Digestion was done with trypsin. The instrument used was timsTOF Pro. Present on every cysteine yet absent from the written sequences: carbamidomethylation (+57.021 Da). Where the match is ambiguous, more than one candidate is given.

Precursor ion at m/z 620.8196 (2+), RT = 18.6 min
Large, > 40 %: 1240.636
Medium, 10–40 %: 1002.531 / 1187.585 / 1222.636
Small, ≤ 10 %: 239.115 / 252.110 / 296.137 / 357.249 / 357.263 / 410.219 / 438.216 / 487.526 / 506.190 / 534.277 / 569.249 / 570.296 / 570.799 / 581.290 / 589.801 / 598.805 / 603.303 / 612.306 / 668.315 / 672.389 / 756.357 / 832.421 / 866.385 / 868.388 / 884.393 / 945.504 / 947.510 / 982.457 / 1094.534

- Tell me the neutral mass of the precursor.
  1239.625 Da, from (m/z − 1.00728) × 2.

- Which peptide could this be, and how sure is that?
  THGICVSEPLK - near certain

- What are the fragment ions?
  357.249 [y3], 672.389 [y6], 832.421 [y7], 945.504 [y8], 1002.531 [y9], 570.296 [y10²⁺], 239.115 [b2], 296.137 [b3], 569.249 [b5], 668.315 [b6], 884.393 [b8], 1094.534 [b10], 866.385 [b8-H2O], 612.306 [precursor-NH3²⁺], 1240.636 [precursor], 570.799 [y10²⁺ iso1]

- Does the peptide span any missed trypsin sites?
  It has none.